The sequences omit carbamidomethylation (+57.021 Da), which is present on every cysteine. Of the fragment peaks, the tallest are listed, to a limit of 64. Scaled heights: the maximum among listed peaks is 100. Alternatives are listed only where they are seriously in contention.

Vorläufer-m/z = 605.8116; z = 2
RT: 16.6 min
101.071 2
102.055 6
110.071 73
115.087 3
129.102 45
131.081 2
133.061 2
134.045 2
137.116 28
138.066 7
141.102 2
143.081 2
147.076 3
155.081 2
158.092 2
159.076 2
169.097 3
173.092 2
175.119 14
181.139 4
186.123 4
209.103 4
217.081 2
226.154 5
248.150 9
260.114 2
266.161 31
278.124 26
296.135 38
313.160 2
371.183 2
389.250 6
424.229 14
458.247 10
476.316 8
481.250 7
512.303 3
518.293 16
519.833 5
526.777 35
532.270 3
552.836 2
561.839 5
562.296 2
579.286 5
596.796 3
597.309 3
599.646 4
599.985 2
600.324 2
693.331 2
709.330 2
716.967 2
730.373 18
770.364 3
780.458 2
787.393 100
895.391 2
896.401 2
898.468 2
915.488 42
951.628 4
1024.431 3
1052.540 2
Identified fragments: 102.06 = imm E, 110.07 = imm H, 131.08 = a2, 155.08 = internal GP, 158.09 = y1-NH3, 159.08 = b2, 175.12 = y1, 186.12 = internal KG, 209.10 = internal AH, 266.16 = internal HK, 278.12 = b3-H2O, 296.14 = b3, 389.25 = y3, 424.23 = b4, 458.25 = y8++, 481.25 = b5, 518.29 = y4, 526.78 = y9++, 562.30 = y10++, 693.33 = b7, 730.37 = y6, 770.36 = y7-NH3, 787.39 = y7, 898.47 = y8-NH3, 915.49 = y8, 1052.54 = y9
Putative peptide: SAHKGPDETLR [high, 99%]
Mods: none
Monoisotopic mass: 1209.6102 Da
Precursor mass error: -1.3 ppm
Bonds covered: 8 of 10
Species: Homo sapiens
Order taken from the database: P6-D7, T9-L10

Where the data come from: This sample is of Homo sapiens origin. Sample details: material: cell lysate; method: SILAC, Q Exactive; silac pair: MCF-10A vs MCF-7. Fragmented by HCD.